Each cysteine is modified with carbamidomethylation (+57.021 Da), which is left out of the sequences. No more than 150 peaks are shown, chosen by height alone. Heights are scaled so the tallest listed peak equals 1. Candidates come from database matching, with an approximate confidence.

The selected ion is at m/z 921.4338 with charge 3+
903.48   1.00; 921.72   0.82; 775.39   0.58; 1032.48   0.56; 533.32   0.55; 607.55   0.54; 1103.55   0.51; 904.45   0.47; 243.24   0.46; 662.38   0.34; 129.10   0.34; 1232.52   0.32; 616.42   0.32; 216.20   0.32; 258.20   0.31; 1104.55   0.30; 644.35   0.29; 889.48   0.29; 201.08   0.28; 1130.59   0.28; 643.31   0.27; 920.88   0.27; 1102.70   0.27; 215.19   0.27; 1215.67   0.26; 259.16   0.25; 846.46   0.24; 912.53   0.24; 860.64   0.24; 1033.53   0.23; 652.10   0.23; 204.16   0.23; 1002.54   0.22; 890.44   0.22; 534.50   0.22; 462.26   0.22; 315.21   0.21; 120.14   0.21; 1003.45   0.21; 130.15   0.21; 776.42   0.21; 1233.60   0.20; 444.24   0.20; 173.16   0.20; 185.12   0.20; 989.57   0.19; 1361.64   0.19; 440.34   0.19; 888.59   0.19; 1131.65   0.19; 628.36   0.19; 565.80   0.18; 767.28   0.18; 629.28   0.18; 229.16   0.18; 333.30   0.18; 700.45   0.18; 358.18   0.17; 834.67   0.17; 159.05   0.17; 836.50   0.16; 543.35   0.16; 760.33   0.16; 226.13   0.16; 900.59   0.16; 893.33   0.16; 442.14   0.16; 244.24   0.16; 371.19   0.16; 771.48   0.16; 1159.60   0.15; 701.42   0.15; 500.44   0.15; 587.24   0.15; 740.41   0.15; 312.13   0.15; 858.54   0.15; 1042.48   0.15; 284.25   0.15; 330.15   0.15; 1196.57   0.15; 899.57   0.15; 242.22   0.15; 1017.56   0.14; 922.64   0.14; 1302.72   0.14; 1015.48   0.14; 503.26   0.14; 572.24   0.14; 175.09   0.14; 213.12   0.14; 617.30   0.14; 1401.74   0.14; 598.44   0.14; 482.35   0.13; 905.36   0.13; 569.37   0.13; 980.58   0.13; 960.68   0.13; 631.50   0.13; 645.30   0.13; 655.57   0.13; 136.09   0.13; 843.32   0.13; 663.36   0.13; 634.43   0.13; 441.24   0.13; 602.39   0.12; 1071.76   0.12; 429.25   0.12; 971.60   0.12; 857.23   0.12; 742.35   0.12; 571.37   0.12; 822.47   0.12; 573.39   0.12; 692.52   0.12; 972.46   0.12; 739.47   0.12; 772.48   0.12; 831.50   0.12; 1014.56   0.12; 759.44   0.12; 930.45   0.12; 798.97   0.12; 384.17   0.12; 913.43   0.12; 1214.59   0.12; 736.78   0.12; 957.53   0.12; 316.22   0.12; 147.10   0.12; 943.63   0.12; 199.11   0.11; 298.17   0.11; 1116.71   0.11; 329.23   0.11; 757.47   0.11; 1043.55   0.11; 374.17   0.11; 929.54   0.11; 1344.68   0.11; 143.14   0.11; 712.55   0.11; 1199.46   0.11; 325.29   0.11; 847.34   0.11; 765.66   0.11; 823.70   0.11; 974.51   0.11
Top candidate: LEMEKEELQTAVEEAEGALEAEEGK
Conf.: very strong
Formula: C115H188N28O48S | Monoisotopic mass: 2761.2852 Da | Observed mass: 2761.280 Da | Order not shown by the fragments: L1-E2, K5-E6, Q9-T10
Peaks accounted for:
129.10 y1-H2O+
147.10 y1+
204.16 y2+
215.19 a2+
243.24 b2+
315.21 y3-H2O+
333.30 y3+
374.17 b3+
444.24 y4-H2O+
462.26 y4+
503.26 b4+
533.32 y5+
534.50 y5+ 13C
616.42 b10++
644.35 y6-H2O+
662.38 y6+
663.36 y6+ 13C
742.35 b6-H2O+
760.33 b6+
775.39 y7+
776.42 y7+ 13C
846.46 y8+
847.34 y8+ 13C
889.48 b7+
903.48 y9+
904.45 y9+ 13C
930.45 b16++
1002.54 b8+
1015.48 y10-NH3+
1032.48 y10+
1033.53 y10+ 13C
1103.55 y11+
1104.55 y11+ 13C
1130.59 b9+ or y21++
1214.59 b10-NH3+ or y12-H2O+
1232.52 y12+
1233.60 y12+ 13C
1302.72 b11+
1361.64 y13+
1401.74 b12+

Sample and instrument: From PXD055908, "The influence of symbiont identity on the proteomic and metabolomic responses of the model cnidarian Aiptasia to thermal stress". In terms of species, the sample is from Exaiptasia diaphana. Proteolysis: trypsin. For these measurements the instrument was Orbitrap Fusion Lumos and fragmentation was done by HCD. Fragment m/z values are accurate only to about 0.5.